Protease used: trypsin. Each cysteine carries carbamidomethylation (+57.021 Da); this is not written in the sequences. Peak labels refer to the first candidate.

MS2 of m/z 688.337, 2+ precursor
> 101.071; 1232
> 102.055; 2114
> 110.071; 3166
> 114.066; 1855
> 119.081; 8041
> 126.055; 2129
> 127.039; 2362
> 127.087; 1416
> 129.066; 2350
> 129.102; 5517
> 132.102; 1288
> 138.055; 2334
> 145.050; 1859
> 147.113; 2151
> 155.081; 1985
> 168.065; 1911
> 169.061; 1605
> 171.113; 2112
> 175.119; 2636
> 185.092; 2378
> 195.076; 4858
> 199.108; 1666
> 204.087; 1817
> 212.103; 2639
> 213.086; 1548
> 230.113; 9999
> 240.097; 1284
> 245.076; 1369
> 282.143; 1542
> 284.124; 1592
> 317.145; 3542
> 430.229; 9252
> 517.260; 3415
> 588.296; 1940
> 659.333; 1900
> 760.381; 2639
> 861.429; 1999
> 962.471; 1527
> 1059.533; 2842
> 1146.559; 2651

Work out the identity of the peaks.
147.113	y(1)
430.229	y(4)
517.260	y(5)
588.296	y(6)
659.333	y(7)
760.381	y(8)
861.429	y(9)
962.471	y(10)
1059.533	y(11)
1146.559	y(12)
230.113	b(2)
317.145	b(3)
129.102	y(1)-H2O
212.103	b(2)-H2O
213.086	b(2)-NH3
127.087	internal PG-CO
155.081	internal PG
171.113	internal PT-CO
185.092	internal SP
199.108	internal PT
284.124	internal PGE
101.071	imm Q
102.055	imm E

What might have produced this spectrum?
TQSPTTTAASPGEK (prob. 0.99)

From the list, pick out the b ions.
b2 and b3.

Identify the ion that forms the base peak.
m/z 230.113 is identified as b(2), representing the first 2 residues (TQ), charge 1+.

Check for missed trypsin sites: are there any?
No.

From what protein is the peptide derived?
Ig-like domain-containing protein (ENSRNOG00000070183, A0A8I6A0D4), residues 25 to 38; it is shared, with other genes numbering 1.